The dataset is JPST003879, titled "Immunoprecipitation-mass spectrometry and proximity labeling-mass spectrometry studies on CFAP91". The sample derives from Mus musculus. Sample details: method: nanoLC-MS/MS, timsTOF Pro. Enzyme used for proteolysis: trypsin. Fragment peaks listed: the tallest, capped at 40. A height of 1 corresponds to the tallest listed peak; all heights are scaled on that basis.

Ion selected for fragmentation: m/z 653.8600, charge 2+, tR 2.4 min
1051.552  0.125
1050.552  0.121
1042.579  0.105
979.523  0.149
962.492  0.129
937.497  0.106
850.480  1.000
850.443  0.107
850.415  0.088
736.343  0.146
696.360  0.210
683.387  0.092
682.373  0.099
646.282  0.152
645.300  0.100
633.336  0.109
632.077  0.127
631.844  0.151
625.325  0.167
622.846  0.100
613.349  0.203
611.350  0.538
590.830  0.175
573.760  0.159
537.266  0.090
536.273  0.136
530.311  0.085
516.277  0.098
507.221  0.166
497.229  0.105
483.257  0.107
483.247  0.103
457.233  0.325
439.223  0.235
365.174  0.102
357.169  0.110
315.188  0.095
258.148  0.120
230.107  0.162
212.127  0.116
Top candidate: [+57.0215]-AKAEPAAPQAPAK 0.35 or something else 0.65
Annotated peaks: y9 = 850.480 | y6 = 611.350 | b4 = 457.233 | b4-H2O = 439.223 | b7 = 696.360 | b6 = 625.325 | y10 = 979.523 | b5-H2O = 536.273 | y10-NH3 = 962.492 | y11 isotope = 1051.552 | y11 = 1050.552 | y7 = 682.373 | b5-NH3 = 537.266